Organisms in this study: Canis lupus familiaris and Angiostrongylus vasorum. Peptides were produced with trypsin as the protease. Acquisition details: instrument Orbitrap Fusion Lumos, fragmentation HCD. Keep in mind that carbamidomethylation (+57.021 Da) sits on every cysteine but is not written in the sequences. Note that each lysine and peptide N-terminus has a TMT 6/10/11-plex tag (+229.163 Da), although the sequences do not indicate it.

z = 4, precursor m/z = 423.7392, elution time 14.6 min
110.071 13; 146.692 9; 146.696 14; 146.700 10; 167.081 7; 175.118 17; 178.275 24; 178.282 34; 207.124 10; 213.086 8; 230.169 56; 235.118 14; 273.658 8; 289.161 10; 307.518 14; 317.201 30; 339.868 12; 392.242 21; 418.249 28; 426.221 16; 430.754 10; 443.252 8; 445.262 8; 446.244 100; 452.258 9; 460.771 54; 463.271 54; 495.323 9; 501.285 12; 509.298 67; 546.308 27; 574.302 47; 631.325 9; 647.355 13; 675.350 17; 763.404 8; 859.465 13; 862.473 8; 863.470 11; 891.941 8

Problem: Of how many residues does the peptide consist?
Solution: Residues: 10.

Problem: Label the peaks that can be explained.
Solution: 110.071 imm(H) | 175.118 y1 | 207.124 internal PH-28 | 230.169 cleaved tag | 235.118 internal PH | 289.161 y2 | 307.518 y5^3 | 317.201 b1 | 339.868 y6^3 | 392.242 y4^2 | 418.249 a2 | 426.221 y3 | 446.244 b2 | 452.258 y5-17^2 | 460.771 y5^2 | 495.323 internal HK | 509.298 y6^2 | 546.308 a3 | 574.302 b3 | 647.355 a4 | 675.350 b4

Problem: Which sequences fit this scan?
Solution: SEQTPHKHNR, 0.99

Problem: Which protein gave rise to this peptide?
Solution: Plasminogen (Q8WMR1, Canis lupus), residues 203 to 212; number of other genes with the same peptide: 1.

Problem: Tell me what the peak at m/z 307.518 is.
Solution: The m/z 307.518 peak is y5^3, meaning the last 5 residues (HKHNR), charge 3+.

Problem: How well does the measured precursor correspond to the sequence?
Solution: Compared with the calculated m/z (423.7390), the error amounts to +0.5 ppm.